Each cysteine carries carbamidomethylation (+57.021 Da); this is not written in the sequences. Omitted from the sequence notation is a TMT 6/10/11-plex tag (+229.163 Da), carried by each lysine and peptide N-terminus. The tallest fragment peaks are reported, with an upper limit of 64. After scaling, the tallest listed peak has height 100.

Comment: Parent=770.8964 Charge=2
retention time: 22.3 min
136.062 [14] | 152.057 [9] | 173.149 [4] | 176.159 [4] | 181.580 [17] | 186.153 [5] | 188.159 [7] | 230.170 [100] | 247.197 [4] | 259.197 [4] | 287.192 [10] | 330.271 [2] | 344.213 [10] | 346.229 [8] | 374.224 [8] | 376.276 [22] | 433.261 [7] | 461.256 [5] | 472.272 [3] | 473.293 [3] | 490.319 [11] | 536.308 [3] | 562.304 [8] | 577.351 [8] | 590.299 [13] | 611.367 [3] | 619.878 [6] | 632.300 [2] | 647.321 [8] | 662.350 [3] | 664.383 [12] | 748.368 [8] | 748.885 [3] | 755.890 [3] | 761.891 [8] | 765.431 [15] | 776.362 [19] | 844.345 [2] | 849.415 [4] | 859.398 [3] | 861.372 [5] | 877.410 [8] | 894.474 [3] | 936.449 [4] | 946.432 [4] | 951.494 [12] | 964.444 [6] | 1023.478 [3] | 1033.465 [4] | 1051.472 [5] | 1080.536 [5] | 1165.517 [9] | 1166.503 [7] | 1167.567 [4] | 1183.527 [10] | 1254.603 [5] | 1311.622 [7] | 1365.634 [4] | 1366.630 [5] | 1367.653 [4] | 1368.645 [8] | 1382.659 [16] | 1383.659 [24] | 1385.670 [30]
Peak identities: y1 +K = 376.276; y2 +N = 490.319; y3 +S = 577.351; y4 +S = 664.383; y5 +T = 765.431; y6 +E = 894.474; y7 +G = 951.494; y8 +E = 1080.536; y9 +S = 1167.567; y10 +S = 1254.603; b1 +G = 287.192; b2 +S = 374.224; b3 +S = 461.256; b4 +E = 590.299; b5 +G = 647.321; b6 +E = 776.362; b7 +T = 877.410; b8 +S = 964.444; b9 +S = 1051.472; b10 +N = 1165.517; y2-NH3 = 473.293; b7-H2O = 859.398; b8-H2O = 946.432; b9-H2O = 1033.465; a1 = 259.197; a2 = 346.229; a3 = 433.261; a4 = 562.304; a6 = 748.368; a7 = 849.415; a8 = 936.449; a9 = 1023.478; precursor-H2O 2+ = 761.891; cleaved tag = 230.170
Top candidate: GSSEGETSSNK
Match confidence: 0.99
Calculated monoisotopic mass: 1539.7782 Da
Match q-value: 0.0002
Protein match: EMP1-trafficking protein (PF3D7_1002100, Q8IK15)
Species: Plasmodium falciparum
Order taken from the database: none

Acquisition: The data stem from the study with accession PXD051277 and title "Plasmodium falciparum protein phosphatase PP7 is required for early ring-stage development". The sample originates from Plasmodium falciparum 3D7. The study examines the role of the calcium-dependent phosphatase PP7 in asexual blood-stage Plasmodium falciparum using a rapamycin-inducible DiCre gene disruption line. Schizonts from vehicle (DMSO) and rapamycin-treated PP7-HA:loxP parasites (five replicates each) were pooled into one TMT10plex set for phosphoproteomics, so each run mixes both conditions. The sample: strain: 3D7 DiCre PP7-HA:loxP; material: schizonts (saponin-lysed parasite pellet); medium: RPMI 1640 with Albumax II in human erythrocytes; extract: SMOAC phosphopeptide enrichment, basic reversed-phase fractionation; tmt channels: vehicle (DMSO) vs rapamycin-induced PP7 disruption, 5 each; fraction: fraction 4. Proteolytic enzyme: trypsin. Instrument: Orbitrap Eclipse; fragmentation: HCD.